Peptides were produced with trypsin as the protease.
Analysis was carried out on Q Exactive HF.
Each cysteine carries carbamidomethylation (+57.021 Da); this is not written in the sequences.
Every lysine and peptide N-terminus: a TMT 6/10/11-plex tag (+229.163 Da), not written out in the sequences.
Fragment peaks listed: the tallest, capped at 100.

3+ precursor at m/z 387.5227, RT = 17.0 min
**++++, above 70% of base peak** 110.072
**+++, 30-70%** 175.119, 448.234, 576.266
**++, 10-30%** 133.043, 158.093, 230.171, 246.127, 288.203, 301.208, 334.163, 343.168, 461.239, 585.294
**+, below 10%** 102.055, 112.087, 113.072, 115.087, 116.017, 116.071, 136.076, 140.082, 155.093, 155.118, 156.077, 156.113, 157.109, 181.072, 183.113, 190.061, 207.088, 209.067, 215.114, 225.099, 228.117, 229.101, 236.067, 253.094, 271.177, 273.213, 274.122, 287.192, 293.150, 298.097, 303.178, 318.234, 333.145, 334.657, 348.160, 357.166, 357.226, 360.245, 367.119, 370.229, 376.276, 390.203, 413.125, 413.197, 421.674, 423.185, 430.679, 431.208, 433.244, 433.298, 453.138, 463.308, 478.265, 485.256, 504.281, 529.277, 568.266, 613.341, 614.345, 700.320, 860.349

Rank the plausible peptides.
ACDHCLR, probability 99%

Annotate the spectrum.
110.072 Imm-H | 448.234 y3 | 576.266 b3 | 175.119 y1 | 230.171 intact tag | 246.127 internal CL-28 | 301.208 b1 | 133.043 Imm-C(cam) | 288.203 y2 | 461.239 b2 | 158.093 y1-17 | 585.294 y4 | 273.213 a1 | 112.087 Imm-R-17 | 433.244 a2 | 293.150 y4(2+) | 431.208 y3-17 | 271.177 y2-17 | 274.122 internal CL | 225.099 internal DH-28 | 298.097 internal HC | 253.094 internal DH | 700.320 y5 | 357.166 b4(2+) | 413.125 internal CDH | 860.349 y6 | 421.674 y6-18(2+) | 430.679 y6(2+) | 157.109 y1-18 | 348.160 b4-18(2+) | 568.266 y4-17

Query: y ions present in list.
y1, y2, y3, y4, y5 and y6.

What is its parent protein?
Protein-lysine N-trimethyltransferase SMYD5 (Smyd5, Q3TYX3), residues 69 to 75.

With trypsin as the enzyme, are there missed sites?
None were missed.

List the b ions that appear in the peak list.
b1, b2, b3 and b4.